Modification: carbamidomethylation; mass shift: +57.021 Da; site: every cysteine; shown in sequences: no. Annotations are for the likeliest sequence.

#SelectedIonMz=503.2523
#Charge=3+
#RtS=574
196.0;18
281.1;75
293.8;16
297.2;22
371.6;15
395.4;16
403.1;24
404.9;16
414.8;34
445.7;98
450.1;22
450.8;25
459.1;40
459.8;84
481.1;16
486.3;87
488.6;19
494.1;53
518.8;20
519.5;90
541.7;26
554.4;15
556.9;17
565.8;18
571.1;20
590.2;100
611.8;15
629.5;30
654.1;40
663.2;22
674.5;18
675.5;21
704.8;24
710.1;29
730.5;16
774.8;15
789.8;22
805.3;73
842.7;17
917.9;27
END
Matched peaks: [(403.1, "b7²⁺"), (450.8, "b8-H2O²⁺"), (459.8, "b8²⁺"), (486.3, "b9-H2O²⁺"), (519.5, "y6"), (590.2, "y7"), (654.1, "y13²⁺"), (704.8, "y14²⁺"), (805.3, "b7")]
Interpretation: VTEKEM(ox)ALAGGNGSK [very strong, 99%]
Calculated monoisotopic mass: 1506.7348 Da
Precursor mass error: +0.2 ppm
Cleavages seen: 5 of 14
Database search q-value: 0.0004
Protein: Glutamate 5-kinase (proB, A0A2T5IFU8)
Observed mass: 1506.735 Da
Order taken from the database: E3-A7, G10-K15

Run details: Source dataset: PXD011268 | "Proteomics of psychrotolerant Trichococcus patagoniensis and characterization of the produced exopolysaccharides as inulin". The sample is from Trichococcus patagoniensis. The sample: strain: DSM 18806T; material: cells; treatment: growth at 30 °C; extract: French press lysate, in-gel tryptic digest; fraction: gel slice c. The peptides result from digestion with trypsin. Tandem mass spectra were obtained on LTQ Orbitrap by means of CID fragmentation. Fragment m/z values are accurate only to about 0.5.